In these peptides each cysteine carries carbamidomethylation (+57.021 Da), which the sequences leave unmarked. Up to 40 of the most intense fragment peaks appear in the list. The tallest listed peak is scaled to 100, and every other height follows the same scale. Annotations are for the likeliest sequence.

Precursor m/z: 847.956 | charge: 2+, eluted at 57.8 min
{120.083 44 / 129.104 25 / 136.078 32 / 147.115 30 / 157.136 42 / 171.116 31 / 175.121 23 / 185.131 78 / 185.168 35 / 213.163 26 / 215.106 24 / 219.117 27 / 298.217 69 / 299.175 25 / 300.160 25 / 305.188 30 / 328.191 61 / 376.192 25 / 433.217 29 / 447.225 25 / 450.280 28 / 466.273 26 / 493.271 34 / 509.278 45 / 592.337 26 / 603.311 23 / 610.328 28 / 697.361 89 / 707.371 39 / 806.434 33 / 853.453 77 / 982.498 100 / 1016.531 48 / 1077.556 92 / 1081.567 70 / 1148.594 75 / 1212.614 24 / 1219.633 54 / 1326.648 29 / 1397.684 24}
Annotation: none
Peptide call: unassigned

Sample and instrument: Recorded for this sample: material: bacterial cells; medium: meat simulation medium; time: exponential growth phase. The proteins had been digested by trypsin. How were the spectra acquired? On Q Exactive HF-X, using HCD.